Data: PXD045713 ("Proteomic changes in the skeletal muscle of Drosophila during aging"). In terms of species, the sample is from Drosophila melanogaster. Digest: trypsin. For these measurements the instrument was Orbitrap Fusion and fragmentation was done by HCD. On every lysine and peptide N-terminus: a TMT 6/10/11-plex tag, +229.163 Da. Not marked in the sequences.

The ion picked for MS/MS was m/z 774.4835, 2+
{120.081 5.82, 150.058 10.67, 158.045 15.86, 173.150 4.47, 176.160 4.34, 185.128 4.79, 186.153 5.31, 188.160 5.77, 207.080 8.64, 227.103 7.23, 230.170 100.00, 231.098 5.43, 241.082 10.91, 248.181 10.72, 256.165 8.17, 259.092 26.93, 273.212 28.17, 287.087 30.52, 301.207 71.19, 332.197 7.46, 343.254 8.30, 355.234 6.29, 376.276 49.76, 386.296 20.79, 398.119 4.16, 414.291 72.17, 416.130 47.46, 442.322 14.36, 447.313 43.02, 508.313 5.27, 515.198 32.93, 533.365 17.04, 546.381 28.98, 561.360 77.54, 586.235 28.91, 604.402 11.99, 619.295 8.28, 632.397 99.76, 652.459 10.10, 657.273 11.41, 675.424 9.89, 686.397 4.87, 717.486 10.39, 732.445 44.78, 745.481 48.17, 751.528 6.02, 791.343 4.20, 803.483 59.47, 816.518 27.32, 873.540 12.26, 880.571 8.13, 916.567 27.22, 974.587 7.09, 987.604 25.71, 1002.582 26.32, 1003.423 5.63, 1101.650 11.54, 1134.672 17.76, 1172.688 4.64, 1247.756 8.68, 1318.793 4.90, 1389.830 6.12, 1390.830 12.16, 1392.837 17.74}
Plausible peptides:
#1 ALFAIAGEVAK, probability 0.99
Modified residues: only the fixed ones
Chemical formula: C67[13C]8H124N14[15N]2O18
Calculated mass: 1546.9489 Da
Error: +2.3 ppm
Share of listed intensity explained: 71%
Backbone bonds with an ion: 10 of 10
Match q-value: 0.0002
Protein's organism: Drosophila melanogaster
Order not shown by the fragments: none
Labelled peaks: 230.170 cleaved tag; 632.397 b4; 561.360 b3; 414.291 b2; 301.207 b1; 803.483 y6; 376.276 y1; 745.481 b5; 732.445 y5; 447.313 y2; 546.381 y3; 273.212 a1; 816.518 b6; 916.567 y7; 1002.582 b8; 987.604 y8; 386.296 a2; 1134.672 y9; 533.365 a3; 873.540 b7; 604.402 a4; 1101.650 b9; 717.486 a5; 675.424 y4; 1247.756 y10; 256.165 int. AIA; 332.197 int. LFA; 974.587 a8; 120.081 F immonium; 185.128 int. AI; 1172.688 b10